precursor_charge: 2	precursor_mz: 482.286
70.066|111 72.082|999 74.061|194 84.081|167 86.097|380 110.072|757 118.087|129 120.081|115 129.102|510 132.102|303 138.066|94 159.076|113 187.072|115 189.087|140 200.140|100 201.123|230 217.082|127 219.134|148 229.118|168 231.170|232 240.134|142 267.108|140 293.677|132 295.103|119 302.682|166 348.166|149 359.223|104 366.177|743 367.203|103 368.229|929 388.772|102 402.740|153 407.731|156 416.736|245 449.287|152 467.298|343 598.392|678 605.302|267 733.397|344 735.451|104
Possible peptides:
#1 VEHPAAKVL: 0.99
Formula: C44H74N12O12; Theoretical neutral mass: 962.5549 Da; Intensity explained: 75%; Cleavages seen: 5 of 8; Protein match: T-complex protein 1 subunit alpha (TCP1, P17987); Order taken from the database: V1-E2, P4-A6
Fragment ions: Imm-P at 70.066 | Imm-V at 72.082 | Imm-K-NH3 at 84.081 | Imm-L/I at 86.097 | Imm-H at 110.072 | y1 at 132.102 | AK internal at 200.140 | a2 at 201.123 | b2 at 229.118 | y2 at 231.170 | PAA internal at 240.134 | EH internal at 267.108 | b3-H2O at 348.166 | b3 at 366.177 | b7++ at 367.203 | y7++ at 368.229 | b8-H2O++ at 407.731 | b8++ at 416.736 | PAAKV internal at 467.298 | y6 at 598.392 | b6 at 605.302 | b7 at 733.397 | y7 at 735.451

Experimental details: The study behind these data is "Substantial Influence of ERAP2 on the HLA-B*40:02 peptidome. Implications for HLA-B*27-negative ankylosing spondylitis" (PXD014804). Taxonomy: Homo sapiens. HLA class I peptides immunopurified from 1x10^9 cells with W6/32 antibody, eluted with 1% TFA, 5 kDa filtered; Reprosil C18-Aqua capillary column, 180 min 7-40% acetonitrile gradient, Q Exactive Plus data-dependent MS/MS. Recorded for this sample: strain: HMy2.C1R transfected with HLA-B*40:02; material: B lymphoblastoid cells; extract: HLA class I-bound peptides (W6/32 immunoaffinity, acid elution). Note that the peptides were measured with no protease digestion. Fragmented using HCD.